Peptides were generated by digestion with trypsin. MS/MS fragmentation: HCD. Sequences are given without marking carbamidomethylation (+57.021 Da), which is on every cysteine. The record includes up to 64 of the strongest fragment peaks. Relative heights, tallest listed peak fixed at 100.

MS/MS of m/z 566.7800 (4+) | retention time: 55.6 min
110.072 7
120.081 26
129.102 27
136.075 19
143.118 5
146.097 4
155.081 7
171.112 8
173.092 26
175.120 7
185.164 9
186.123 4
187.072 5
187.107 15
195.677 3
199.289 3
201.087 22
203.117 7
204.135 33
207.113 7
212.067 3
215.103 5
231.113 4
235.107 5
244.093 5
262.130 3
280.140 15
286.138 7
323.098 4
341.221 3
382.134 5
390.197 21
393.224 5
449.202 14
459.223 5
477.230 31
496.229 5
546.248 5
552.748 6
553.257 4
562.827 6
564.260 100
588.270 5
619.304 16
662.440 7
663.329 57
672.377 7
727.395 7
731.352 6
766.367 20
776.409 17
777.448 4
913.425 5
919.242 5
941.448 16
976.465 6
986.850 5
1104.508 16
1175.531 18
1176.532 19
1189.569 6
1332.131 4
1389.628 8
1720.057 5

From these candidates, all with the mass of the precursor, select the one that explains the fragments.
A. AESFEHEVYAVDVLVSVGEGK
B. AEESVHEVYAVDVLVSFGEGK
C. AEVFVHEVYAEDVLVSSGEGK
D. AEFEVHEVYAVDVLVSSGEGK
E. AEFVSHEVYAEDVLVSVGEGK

Answer: D, AEFEVHEVYAVDVLVSSGEGK.

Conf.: near certain
Identified fragments: 110.07 = immonium H | 120.08 = immonium F | 129.10 = y1-H2O | 136.08 = immonium Y | 143.12 = int. AV-CO | 171.11 = int. AV | 173.09 = a2 | 186.12 = y2-H2O | 187.07 = int. GE | 187.11 = y2-NH3 | 201.09 = b2 | 204.14 = y2 | 207.11 = int. YA-CO | 215.10 = int. VD | 235.11 = int. YA | 244.09 = int. GEG | 286.14 = int. AVD | 390.20 = y4 | 449.20 = int. YAVD | 459.22 = y5-H2O | 477.23 = y5 | 546.25 = y6-H2O | 552.75 = b9²⁺ | 564.26 = y6 | 588.27 = b10²⁺ | 663.33 = y7 | 776.41 = y8 | 1104.51 = b9 | 1175.53 = b10 | 1176.53 = b10 M+1 | 1389.63 = b12